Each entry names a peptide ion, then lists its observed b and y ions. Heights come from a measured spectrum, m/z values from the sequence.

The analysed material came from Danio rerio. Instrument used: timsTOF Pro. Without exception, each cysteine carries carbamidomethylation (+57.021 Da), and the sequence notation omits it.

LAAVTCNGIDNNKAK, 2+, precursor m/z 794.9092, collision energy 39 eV
256.166 100 b3 | 346.245 35 y3 | 355.234 42 b4 | 456.282 34 b5 |
460.288 44 y4 | 574.331 39 y5 | 616.312 9 b6 | 689.358 62 y6 |
730.355 41 b7 | 787.377 38 b8 | 802.442 15 y7 | 859.463 52 y8 |
900.461 21 b9 | 973.506 30 y9 | 1133.537 19 y10 | 1234.584 15 y11 |
1333.653 30 y12 | 1475.727 19 y14

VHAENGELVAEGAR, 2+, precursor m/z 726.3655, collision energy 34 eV
237.135 100 b2 | 303.178 63 y3 | 308.172 94 b3 | 432.220 58 y4 |
437.214 93 b4 | 503.257 73 y5 | 551.257 46 b5 | 602.326 19 y6 |
608.279 87 b6 | 715.410 91 y7 | 737.321 97 b7 | 844.452 69 y8 |
850.405 13 b8 | 901.474 33 y9 | 949.474 73 b9 | 1015.517 27 y10 |
1020.511 15 b10 | 1144.559 30 y11 | 1215.596 72 y12

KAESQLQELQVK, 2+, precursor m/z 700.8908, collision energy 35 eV
200.139 13 b2 | 246.181 43 y2 | 329.182 28 b3 | 374.240 42 y3 |
416.214 21 b4 | 487.324 100 y4 | 544.273 44 b5 | 616.366 60 y5 |
657.357 44 b6 | 744.425 50 y6 | 785.415 10 b7 | 857.509 28 y7 |
914.458 44 b8 | 985.568 36 y8 | 1027.542 23 b9 | 1072.600 33 y9 |
1155.600 47 b10 | 1201.642 35 y10 | 1272.679 18 y11

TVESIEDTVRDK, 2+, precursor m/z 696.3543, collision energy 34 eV
201.123 59 b2 | 262.140 55 y2 | 330.166 100 b3 | 417.198 89 b4 |
418.241 69 y3 | 517.309 37 y4 | 530.282 41 b5 | 618.357 14 y5 |
659.325 55 b6 | 733.384 69 y6 | 862.427 17 y7 | 875.399 49 b8 |
975.511 15 y8 | 1062.543 42 y9 | 1191.585 100 y10

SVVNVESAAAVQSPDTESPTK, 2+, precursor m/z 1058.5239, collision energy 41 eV
286.176 22 b3 | 345.213 82 y3 | 400.219 86 b4 | 432.245 88 y4 |
499.287 78 b5 | 561.288 57 y5 | 628.330 51 b6 | 662.336 18 y6 |
715.362 61 b7 | 786.399 61 b8 | 857.436 51 b9 | 874.415 43 y8 |
928.473 27 b10 | 961.447 37 y9 | 1027.542 22 b11 | 1089.506 78 y10 |
1155.600 18 b12 | 1188.574 49 y11 | 1242.632 65 b13 | 1259.611 100 y12 |
1330.649 22 y13 | 1339.685 18 b14 | 1401.686 84 y14

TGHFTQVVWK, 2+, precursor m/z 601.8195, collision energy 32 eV
296.135 70 b3 | 333.192 16 y2 | 432.261 67 y3 | 443.204 40 b4 |
531.329 79 y4 | 544.251 26 b5 | 659.388 44 y5 | 672.310 38 b6 |
760.435 15 y6 | 771.378 70 b7 | 870.447 100 b8 | 907.504 12 y7 |
1056.526 15 b9

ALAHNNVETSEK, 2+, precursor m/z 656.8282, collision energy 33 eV
256.166 49 b3 | 276.155 45 y2 | 363.187 25 y3 | 393.224 71 b4 |
464.235 69 y4 | 507.267 44 b5 | 593.278 54 y5 | 621.310 75 b6 |
692.346 93 y6 | 720.379 48 b7 | 806.389 26 y7 | 849.421 65 b8 |
920.432 100 y8 | 950.469 10 b9 | 1037.501 22 b10 | 1057.491 34 y9 |
1128.528 52 y10 | 1166.544 29 b11

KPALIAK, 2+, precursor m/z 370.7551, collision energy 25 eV
218.150 18 y2 | 226.155 15 b2 | 297.192 7 b3 | 331.234 20 y3 |
410.276 22 b4 | 444.318 14 y4 | 515.355 15 y5 | 523.360 6 b5 |
594.397 6 b6 | 612.408 100 y6

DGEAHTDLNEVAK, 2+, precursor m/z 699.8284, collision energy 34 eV
218.150 11 y2 | 302.098 43 b3 | 317.218 10 y3 | 373.135 52 b4 |
446.261 42 y4 | 510.194 100 b5 | 560.304 24 y5 | 611.242 27 b6 |
673.388 25 y6 | 726.269 22 b7 | 788.415 55 y7 | 839.353 10 b8 |
889.463 62 y8 | 953.396 32 b9 | 1026.521 45 y9 | 1082.438 43 b10 |
1097.559 20 y10 | 1181.507 16 b11 | 1252.544 32 b12

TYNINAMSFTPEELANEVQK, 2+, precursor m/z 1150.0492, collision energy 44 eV
265.118 58 b2 | 275.171 33 y2 | 374.240 47 y3 | 379.161 73 b3 |
492.245 100 b4 | 503.282 15 y4 | 606.288 33 b5 | 617.325 40 y5 |
677.325 37 b6 | 688.362 45 y6 | 801.446 24 y7 | 808.366 34 b7 |
895.398 36 b8 | 930.489 22 y8 | 1042.466 41 b9 | 1059.532 7 y9 |
1143.514 35 b10 | 1156.584 41 y10 | 1257.632 6 y11 | 1369.609 12 b12 |
1404.701 7 y12 | 1491.733 20 y13 | 1611.736 6 b14

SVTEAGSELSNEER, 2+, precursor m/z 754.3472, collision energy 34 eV
304.162 67 y2 | 417.198 95 b4 | 488.235 100 b5 | 545.257 38 b6 |
547.247 55 y4 | 632.289 67 b7 | 634.279 36 y5 | 747.363 79 y6 |
761.331 72 b8 | 874.415 74 b9 | 876.406 67 y7 | 963.438 52 y8 |
1020.459 21 y9 | 1091.496 62 y10 | 1220.539 60 y11 | 1321.587 71 y12

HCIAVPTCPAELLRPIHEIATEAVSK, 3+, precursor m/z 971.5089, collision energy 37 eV
298.097 64 b2 | 333.213 21 y3 | 404.250 55 y4 | 411.181 43 b3 |
482.218 30 b4 | 533.293 51 y5 | 581.286 11 b5 | 809.913 46 b14++ |
838.988 100 y15++ | 983.511 38 b17++ | 1140.093 27 b20++ | 1166.620 77 y21++ |
1308.215 23 y24++

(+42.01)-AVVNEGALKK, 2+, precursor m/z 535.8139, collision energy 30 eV
213.123 50 b2 | 275.208 34 y2 | 312.192 58 b3 | 388.292 65 y3 |
426.235 33 b4 | 459.329 39 y4 | 516.350 72 y5 | 555.277 46 b5 |
612.299 43 b6 | 645.393 35 y6 | 683.336 12 b7 | 759.436 100 y7 |
796.420 26 b8 | 858.504 77 y8 | 957.573 26 y9